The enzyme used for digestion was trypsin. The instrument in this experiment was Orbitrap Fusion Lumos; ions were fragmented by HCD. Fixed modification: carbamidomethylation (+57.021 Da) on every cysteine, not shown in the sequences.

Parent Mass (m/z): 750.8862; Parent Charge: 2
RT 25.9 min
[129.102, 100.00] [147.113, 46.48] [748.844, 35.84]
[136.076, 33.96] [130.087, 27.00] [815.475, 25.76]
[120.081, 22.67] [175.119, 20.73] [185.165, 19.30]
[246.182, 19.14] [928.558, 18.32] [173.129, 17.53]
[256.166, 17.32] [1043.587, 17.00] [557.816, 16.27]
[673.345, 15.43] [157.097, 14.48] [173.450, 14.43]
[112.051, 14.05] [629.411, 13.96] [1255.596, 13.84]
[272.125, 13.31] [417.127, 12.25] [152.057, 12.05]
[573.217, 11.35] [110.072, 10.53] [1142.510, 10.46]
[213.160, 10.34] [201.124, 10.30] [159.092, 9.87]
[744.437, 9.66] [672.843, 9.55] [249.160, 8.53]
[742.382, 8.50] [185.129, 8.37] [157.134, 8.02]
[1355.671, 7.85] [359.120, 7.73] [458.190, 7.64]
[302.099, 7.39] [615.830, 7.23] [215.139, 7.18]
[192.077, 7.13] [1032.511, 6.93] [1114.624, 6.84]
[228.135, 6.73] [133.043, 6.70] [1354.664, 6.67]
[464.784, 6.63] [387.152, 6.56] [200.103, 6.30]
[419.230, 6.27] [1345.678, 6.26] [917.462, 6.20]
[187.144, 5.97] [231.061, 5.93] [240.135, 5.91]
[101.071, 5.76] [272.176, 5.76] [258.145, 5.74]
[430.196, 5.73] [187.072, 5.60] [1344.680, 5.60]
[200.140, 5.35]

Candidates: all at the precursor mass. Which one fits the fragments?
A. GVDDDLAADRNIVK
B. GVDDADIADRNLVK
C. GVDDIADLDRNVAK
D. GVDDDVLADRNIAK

Option: B; peptide: GVDDADIADRNLVK. Matched b and y ion counts: 15 for A, 20 for B, 10 for C and 9 for D.

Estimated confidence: 0.99
Peak annotations: 147.113 = y1, 246.182 = y2, 629.411 = y5, 744.437 = y6, 815.475 = y7, 928.558 = y8, 464.784 = y8^2, 1043.587 = y9, 1114.624 = y10, 557.816 = y10^2, 1344.680 = y12, 672.843 = y12^2, 157.097 = b2, 272.125 = b3, 387.152 = b4, 458.190 = b5, 573.217 = b6, 1142.510 = b11, 1255.596 = b12, 1354.664 = b13, 130.087 = y1-NH3, 129.102 = a2, 430.196 = a5, 742.382 = prec-NH3^2, 157.134 = int IA-CO, 185.129 = int IA, 185.165 = int LV-CO, 187.072 = int DA, 200.140 = int NL-CO, 213.160 = int LV, 228.135 = int NL, 231.061 = int DD, 302.099 = int DDA, 417.127 = int DDAD, 673.345 = y12^2 iso1, 1345.678 = y12 iso1, 1355.671 = b13 iso1